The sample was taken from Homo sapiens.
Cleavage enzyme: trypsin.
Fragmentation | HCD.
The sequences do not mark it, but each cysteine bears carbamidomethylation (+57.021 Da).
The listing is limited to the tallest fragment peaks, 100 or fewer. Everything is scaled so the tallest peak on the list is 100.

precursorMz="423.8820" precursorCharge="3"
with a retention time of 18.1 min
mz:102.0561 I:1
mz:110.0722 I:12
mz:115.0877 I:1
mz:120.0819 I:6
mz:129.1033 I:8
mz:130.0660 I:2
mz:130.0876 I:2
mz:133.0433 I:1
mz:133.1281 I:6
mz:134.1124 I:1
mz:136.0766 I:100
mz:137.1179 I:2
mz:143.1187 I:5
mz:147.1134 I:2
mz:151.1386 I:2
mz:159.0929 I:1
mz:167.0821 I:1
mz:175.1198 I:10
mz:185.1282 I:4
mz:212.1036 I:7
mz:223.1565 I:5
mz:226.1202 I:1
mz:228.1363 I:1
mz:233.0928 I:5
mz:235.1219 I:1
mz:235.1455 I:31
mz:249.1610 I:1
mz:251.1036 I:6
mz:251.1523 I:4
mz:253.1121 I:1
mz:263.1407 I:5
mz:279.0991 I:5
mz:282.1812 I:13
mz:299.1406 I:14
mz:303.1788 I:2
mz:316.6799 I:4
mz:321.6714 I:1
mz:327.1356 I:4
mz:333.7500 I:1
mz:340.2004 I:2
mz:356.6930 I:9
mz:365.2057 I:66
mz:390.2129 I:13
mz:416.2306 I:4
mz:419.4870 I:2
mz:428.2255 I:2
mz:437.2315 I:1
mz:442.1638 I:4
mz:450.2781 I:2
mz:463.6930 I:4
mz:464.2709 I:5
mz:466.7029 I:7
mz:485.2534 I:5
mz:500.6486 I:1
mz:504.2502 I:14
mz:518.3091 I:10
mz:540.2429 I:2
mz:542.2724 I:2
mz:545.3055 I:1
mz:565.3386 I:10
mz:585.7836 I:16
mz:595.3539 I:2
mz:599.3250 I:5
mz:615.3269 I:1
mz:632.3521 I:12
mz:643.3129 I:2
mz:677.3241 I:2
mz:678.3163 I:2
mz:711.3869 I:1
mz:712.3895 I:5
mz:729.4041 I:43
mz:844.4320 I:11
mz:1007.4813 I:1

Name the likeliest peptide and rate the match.
VYYDPNKSQR (confidence 0.99)

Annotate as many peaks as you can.
136.0766 (Imm-Y), 365.2057 (y6²⁺), 729.4041 (y6), 235.1455 (a2), 585.7836 (y9²⁺), 504.2502 (y8²⁺), 299.1406 (internal YY-CO), 390.2129 (y3), 632.3521 (y5), 844.4320 (y7), 518.3091 (y4), 175.1198 (y1), 356.6930 (y6-NH3²⁺), 212.1036 (internal PN), 251.1036 (internal YD-CO), 279.0991 (internal YD), 263.1407 (b2), 442.1638 (internal YYD), 316.6799 (y5²⁺), 327.1356 (internal YY), 340.2004 (internal PNK), 303.1788 (y2), 711.3869 (y6-H2O), 615.3269 (y5-NH3)